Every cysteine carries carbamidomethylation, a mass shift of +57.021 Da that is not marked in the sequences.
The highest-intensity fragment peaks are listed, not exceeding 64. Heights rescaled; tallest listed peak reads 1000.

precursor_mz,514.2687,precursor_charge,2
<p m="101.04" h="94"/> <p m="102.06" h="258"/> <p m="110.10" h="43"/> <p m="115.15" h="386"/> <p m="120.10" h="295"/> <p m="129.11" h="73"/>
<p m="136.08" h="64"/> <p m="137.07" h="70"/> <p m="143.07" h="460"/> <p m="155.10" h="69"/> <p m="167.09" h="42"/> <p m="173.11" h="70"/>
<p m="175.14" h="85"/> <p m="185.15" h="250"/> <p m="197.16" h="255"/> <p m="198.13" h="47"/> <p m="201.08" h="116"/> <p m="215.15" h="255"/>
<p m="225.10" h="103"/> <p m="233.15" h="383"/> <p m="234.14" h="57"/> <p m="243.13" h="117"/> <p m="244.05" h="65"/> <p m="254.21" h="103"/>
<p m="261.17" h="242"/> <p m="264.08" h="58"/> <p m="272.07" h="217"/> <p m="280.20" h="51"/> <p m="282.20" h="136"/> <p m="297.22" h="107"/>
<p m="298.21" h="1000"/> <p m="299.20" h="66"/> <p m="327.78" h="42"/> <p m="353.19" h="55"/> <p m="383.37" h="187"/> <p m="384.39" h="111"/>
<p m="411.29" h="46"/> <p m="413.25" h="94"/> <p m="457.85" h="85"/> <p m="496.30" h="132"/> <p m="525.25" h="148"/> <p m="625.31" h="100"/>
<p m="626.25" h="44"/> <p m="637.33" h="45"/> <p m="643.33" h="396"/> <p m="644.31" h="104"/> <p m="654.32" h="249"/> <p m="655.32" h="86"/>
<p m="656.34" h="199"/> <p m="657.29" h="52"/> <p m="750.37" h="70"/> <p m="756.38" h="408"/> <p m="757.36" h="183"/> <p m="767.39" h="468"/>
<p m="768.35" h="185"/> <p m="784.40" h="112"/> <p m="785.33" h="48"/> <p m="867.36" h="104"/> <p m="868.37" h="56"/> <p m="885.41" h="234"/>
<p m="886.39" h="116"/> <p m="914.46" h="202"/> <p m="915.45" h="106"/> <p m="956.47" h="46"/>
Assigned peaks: 115.15 (a2); 143.07 (b2); 167.09 (y1-H2O); 185.15 (y1); 272.07 (b3); 280.20 (y2-H2O); 298.21 (y2); 413.25 (y3); 496.30 (y4-H2O or b5-H2O); 625.31 (y5-H2O); 643.33 (y5); 644.31 (y5 isotope); 756.38 (y6); 757.36 (y6 isotope); 885.41 (y7); 886.39 (y7 isotope); 956.47 (y8)
Top candidate: AAELETDIR(+10) [confident]
Mods: a heavy SILAC label on R9 | Calculated monoisotopic mass: 1026.5221 Da | Precursor error: +0.7 ppm | Backbone bonds with an ion: 7 of 8 | Protein: Pre-mRNA-processing factor 6 (PRPF6, O94906) | Protein's organism: Homo sapiens | Measured neutral mass: 1026.523 Da

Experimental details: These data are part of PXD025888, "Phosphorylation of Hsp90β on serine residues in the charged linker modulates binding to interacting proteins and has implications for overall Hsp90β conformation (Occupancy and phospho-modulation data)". Sample from Homo sapiens. The instrument in this experiment was Orbitrap Fusion. The fragment scans are low resolution (about ±0.5 m/z).